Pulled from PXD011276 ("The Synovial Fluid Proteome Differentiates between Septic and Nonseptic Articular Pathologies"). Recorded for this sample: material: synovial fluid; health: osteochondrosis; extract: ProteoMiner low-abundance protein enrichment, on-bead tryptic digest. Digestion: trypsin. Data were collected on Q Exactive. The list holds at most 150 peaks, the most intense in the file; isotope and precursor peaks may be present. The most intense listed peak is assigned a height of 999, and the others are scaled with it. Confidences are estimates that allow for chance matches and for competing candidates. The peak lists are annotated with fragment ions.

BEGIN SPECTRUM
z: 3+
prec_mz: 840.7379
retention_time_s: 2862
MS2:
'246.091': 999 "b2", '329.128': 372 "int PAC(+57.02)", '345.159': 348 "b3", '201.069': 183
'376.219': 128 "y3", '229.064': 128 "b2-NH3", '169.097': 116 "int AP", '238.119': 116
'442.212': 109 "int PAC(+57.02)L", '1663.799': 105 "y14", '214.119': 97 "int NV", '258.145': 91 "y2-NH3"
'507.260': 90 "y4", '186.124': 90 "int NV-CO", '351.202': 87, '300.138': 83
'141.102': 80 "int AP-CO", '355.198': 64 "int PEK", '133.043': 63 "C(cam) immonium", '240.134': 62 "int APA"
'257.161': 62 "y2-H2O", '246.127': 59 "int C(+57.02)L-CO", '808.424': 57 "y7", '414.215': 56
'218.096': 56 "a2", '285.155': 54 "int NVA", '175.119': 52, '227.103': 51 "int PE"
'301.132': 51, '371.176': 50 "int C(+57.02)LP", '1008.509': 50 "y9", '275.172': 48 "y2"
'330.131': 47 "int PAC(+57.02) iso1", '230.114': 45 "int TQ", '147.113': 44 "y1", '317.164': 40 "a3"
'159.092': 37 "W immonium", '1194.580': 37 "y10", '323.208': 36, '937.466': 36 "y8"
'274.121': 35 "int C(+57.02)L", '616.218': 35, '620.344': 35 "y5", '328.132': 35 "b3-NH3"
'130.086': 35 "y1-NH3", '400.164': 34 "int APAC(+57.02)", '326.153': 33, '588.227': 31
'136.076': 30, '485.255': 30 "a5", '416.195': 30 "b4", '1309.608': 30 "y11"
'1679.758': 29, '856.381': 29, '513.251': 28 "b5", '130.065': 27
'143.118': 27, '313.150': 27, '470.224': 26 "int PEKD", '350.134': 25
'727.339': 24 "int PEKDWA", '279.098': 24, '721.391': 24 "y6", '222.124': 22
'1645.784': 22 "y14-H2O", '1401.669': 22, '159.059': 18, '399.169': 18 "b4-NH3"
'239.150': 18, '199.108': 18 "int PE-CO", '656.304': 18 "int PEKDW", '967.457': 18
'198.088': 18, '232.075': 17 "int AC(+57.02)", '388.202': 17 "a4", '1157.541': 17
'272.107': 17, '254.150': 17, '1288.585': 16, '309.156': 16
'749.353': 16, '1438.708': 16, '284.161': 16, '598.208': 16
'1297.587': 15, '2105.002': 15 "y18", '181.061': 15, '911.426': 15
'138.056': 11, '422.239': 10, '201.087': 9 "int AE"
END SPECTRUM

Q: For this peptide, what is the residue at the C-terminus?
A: K, that is, lysine.

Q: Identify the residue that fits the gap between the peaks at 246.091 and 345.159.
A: The residue matching the gap of 99.068 is valine (V), residue mass 99.068.

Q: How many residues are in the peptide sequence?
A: Residues: 22.

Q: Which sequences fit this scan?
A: MNVAPAC(+57.02)LPEKDWAESTLMTQK, 99%

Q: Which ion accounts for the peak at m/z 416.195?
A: The peak at m/z 416.195 belongs to b4, i.e. the first 4 residues (MNVA), charge 1+.

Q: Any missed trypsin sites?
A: Uncut after K11; total 1.